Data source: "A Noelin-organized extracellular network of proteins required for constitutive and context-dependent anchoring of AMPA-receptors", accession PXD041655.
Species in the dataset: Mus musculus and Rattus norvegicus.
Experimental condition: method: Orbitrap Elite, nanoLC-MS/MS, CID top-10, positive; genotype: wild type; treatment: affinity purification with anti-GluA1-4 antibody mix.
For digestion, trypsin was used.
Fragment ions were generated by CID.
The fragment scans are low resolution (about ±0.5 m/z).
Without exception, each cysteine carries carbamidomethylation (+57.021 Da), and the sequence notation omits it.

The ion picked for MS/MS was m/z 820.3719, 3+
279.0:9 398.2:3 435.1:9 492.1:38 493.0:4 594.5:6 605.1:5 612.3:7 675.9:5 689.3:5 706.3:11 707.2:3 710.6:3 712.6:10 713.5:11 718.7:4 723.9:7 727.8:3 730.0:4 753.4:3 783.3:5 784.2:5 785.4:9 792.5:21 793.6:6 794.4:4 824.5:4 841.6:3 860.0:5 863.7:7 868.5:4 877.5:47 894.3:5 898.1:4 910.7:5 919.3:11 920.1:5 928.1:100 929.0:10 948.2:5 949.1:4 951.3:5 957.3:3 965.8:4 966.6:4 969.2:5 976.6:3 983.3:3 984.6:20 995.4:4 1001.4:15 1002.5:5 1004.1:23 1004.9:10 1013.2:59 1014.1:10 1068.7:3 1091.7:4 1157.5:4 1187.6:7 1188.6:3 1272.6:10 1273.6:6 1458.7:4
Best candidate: CYQ[Ammonia-loss]GLTGLHCVWCQTTLHNK
Match confidence: likely
Also possible: -
Ions assigned: 398.2: y3, 612.3: y5, 713.5: y6, 841.6: y7, 1001.4: y8, 1187.6: y9, 723.9: y11++, 792.5: y12++, 877.5: y14++, 928.1: y15++, 984.6: y16++, 1013.2: y17++, 1068.7: y18++, 435.1: b3, 492.1: b4, 605.1: b5, 706.3: b6, 1272.6: b11, 1458.7: b12, 730.0: b12++, 824.5: y7-NH3, 1004.1: y17-H2O++, 689.3: b6-NH3, 995.4: b9-H2O, 919.3: y15-H2O++ or y15-NH3++, 493.0: b4 13C, 707.2: b6 13C, 1002.5: y8 13C, 1188.6: y9 13C, 1273.6: b11 13C